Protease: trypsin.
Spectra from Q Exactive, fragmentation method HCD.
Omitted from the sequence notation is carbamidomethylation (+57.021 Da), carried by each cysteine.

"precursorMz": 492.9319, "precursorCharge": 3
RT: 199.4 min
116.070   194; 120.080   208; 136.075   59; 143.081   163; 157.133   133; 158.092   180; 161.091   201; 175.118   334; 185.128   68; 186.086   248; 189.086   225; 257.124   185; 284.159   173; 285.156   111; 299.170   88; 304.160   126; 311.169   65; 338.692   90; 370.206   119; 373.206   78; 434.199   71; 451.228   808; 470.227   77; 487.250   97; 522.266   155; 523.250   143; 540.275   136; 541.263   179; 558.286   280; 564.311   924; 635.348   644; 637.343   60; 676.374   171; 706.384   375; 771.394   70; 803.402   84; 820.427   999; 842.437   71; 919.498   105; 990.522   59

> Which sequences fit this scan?
STLANAVNAALFQ[+0.9840]R (confidence 0.99)

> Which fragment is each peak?
imm(F) (120.080), internal-AA (143.081), internal-LA-28 (157.133), y(1)-17 (158.092), a(2) (161.091), y(1) (175.118), internal-LA (185.128), internal-AN (186.086), b(2) (189.086), internal-ANA (257.124), b(3)-18 (284.159), internal-NAV (285.156), internal-LAN (299.170), y(2) (304.160), internal-LANA (370.206), b(4) (373.206), y(3)-17 (434.199), y(3) (451.228), b(5)-17 (470.227), b(5) (487.250), b(6)-18 (540.275), b(6)-17 (541.263), b(6) (558.286), y(4) (564.311), y(5) (635.348), y(6) (706.384), b(8) (771.394), y(7)-17 (803.402), y(7) (820.427), b(9) (842.437), y(8) (919.498)